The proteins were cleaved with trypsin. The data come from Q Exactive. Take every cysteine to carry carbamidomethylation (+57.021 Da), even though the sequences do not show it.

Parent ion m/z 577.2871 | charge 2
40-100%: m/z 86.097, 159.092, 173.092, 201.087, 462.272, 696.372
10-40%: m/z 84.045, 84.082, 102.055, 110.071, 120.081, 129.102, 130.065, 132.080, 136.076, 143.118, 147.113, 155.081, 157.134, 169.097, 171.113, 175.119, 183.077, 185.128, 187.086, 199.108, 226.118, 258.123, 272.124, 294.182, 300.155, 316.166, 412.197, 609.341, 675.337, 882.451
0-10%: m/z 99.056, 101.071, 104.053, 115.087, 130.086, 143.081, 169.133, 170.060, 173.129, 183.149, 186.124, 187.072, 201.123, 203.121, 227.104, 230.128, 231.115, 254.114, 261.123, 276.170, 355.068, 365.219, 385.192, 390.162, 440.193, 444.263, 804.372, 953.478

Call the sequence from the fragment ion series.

Precursor m/z = 577.2871, charge = 2+, neutral mass = 1152.560 Da.

Reading from the C-terminal end, the y series starts at water plus a proton (19.018):
y1 147.113: +128.095 = K
y2 294.182: +147.069 = F
y3 365.219: +71.037 = A
y4 462.272: +97.053 = P
y5 609.341: +147.069 = F
y6 696.372: +87.031 = S
y7 882.451: +186.079 = W
MH+ minus the last y ion: 271.12 = possibly D + R (order not shown)

b-ion series, N-terminus onward, starting at 1.007 (a proton):
b2 201.087: +200.080 = possibly A + E (order not shown)
b3 272.124: +71.037 = A

Sequence with mass gaps: [200.080]AWSFPAFK.

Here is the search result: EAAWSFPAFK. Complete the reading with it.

EA accounts for the 200.080 gap (calc. 200.080).
The peptide's calculated mass is 1152.560 Da.

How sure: secure, 99%
Fragment ions:
E-H2O immonium	84.045
K-NH3 immonium	84.082
a1	102.055
AA-CO internal	115.087
F immonium	120.081
y1-H2O	129.102
y1-NH3	130.086
AA internal	143.081
y1	147.113
W immonium	159.092
PA internal	169.097
a2	173.092
b2-H2O	183.077
b2	201.087
AW-CO internal	230.128
b3-H2O	254.114
AW internal	258.123
b3	272.124
y2-H2O	276.170
y2	294.182
FPA internal	316.166
y3	365.219
b4-H2O	440.193
y4-H2O	444.263
y4	462.272
y5	609.341
y6	696.372
y7	882.451